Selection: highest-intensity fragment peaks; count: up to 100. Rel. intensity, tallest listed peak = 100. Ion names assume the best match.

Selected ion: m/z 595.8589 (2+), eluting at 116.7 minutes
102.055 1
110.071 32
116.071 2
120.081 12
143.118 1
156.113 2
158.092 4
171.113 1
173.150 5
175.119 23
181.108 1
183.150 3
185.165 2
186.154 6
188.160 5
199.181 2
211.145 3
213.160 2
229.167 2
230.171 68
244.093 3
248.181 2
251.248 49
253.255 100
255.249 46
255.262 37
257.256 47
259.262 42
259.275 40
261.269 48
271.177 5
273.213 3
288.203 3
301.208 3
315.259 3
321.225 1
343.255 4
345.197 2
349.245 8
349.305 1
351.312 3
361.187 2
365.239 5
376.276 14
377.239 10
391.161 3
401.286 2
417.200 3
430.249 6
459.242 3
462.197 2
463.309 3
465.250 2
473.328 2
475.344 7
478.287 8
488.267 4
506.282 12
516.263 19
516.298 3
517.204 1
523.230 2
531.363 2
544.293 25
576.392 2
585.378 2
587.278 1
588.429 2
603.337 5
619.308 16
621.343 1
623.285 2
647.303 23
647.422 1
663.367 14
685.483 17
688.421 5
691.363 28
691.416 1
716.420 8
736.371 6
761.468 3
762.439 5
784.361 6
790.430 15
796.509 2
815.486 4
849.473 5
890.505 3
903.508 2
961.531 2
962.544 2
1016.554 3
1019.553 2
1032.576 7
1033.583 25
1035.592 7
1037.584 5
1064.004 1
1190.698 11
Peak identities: 230.171 tag ion, 691.363 b4, 544.293 b3, 175.119 y1, 790.430 b5, 663.367 a4, 120.081 immonium F, 430.249 b2, 271.177 y2-NH3, 762.439 a5, 158.092 y1-NH3, 273.213 a1, 288.203 y2, 301.208 b1, 761.468 y6, 890.505 y7, 516.298 a3, 903.508 b6, 401.286 y3, 102.055 immonium E, 647.422 y5
Call: [+229.1629]-AENFVILR
Confidence: 0.90
Formula: C52[13C]4H92N13[15N]O14
Theoretical neutral mass: 1189.7022 Da
Mass error: +0.9 ppm
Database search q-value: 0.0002
Source protein: Actin-related protein 2/3 complex subunit 4 (MGAL_10B047496, A0A8B6DGJ7)
Neutral mass: 1189.703 Da

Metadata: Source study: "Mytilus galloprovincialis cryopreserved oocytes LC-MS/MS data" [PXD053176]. Origin (species): Mytilus galloprovincialis. The study tests how two cryoprotectants, dimethyl sulfoxide and ethylene glycol, affect Mediterranean mussel oocytes, either alone with flash freezing or followed by monitored slow freezing, against seawater controls. Oocytes from four females were split into five treatments. The 20 samples were TMT-labelled and pooled, so each run holds a mix of conditions. The sample: material: oocytes; multiplexed conditions: seawater control, DMSO 1.5 M, ethylene glycol 1.5 M, each cryoprotectant with flash freezing or monitored slow freezing; fraction: 6. Proteins were digested with trypsin. The instrument used was LTQ Orbitrap Elite.